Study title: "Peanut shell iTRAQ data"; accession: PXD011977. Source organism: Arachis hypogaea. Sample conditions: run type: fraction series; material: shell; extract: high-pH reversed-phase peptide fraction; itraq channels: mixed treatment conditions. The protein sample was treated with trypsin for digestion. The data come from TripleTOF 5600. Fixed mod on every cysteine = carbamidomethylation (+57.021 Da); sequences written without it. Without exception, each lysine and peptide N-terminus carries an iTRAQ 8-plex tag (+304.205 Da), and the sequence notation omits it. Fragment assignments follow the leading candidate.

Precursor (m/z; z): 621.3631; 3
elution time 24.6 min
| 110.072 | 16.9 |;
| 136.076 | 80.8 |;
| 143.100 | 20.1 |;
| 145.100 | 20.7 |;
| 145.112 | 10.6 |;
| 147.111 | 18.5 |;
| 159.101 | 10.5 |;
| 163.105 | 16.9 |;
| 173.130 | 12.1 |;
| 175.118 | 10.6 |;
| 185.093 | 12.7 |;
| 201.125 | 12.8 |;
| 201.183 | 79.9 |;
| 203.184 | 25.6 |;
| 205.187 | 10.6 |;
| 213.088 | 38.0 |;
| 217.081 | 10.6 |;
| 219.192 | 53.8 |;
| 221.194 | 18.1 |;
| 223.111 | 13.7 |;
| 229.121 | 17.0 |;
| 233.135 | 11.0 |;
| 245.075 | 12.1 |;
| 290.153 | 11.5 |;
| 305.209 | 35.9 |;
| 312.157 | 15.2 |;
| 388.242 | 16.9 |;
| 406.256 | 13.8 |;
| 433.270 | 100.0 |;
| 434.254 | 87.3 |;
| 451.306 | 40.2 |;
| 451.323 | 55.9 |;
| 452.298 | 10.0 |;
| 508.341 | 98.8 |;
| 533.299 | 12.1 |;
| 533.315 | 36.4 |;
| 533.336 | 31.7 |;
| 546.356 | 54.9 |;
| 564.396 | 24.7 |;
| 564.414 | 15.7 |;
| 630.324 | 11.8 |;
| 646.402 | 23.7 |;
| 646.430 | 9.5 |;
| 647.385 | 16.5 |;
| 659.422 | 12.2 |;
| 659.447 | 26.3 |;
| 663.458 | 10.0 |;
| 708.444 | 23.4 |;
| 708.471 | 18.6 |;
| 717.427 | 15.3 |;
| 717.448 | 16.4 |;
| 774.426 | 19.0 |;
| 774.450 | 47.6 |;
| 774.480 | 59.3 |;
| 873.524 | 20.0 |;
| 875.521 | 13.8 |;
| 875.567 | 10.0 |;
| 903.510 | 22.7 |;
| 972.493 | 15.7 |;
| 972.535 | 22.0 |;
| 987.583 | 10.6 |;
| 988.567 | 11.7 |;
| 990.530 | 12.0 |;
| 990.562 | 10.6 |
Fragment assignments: b1+ = 434.254; b5+ = 774.480; y1+ = 451.323; b2+ = 533.315; tag ion = 305.209; y2+ = 564.396; b3+ = 646.402; y6-NH3+ = 972.535; b6+ = 873.524; b4+ = 717.448; internal-PN(deam)V = 312.157; a1+ = 406.256; b7+ = 987.583; y5+ = 875.567; y3+ = 663.458; y3-NH3+ = 646.430
First choice: EVIAGVNPN(deam)VIK 75%; or EVIAGVN(deam)PNVIK 15%; or EVIAGVNPNVIK with an M+1 precursor 10%